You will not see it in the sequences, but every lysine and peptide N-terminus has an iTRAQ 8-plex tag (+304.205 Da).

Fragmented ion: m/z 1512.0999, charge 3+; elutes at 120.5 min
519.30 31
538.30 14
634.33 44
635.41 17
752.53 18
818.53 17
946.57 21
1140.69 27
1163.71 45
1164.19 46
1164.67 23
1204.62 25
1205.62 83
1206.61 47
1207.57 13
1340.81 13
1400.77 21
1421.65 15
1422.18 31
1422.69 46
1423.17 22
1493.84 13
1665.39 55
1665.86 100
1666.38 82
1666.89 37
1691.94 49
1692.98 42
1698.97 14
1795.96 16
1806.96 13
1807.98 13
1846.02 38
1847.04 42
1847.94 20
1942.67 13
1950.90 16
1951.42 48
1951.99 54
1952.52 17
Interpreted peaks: 538.30 is y2, 752.53 is y4, 1140.69 is y8, 1340.81 is y10, 1691.94 is y13, 1806.96 is y14, 1163.71 is y16++, 1400.77 is y20++, 1493.84 is y22++, 1665.86 is y25++, 1951.42 is y31++, 519.30 is b2, 634.33 is b3, 818.53 is b5, 946.57 is b6, 1204.62 is b9, 1422.18 is b21++, 1942.67 is b31++, 635.41 is b3 M+1, 1692.98 is y13 M+1, 1807.98 is y14 M+1
Putative peptide: VDN(deam)ALQSGNSQESVTEQ(deam)DSKDSTYSLSSTLTLSK
Assignment confidence: fair
Observed mass: 4533.278 Da

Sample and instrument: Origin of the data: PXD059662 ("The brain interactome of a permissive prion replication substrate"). Species: Mus musculus. Transcardiac 2% formaldehyde perfusion crosslinking; brain lysate immunoprecipitation with anti-PrP Fab (HuM-D18) beads; acid elution, TCEP reduction, 4-vinylpyridine alkylation, trypsin digestion, iTRAQ 8-plex labelling, C18 cleanup; LC-MS/MS on Orbitrap Fusion. Peptides were produced with trypsin as the protease. Acquired on Orbitrap Fusion with CID. MS2 resolution: low (0.5 m/z tolerance).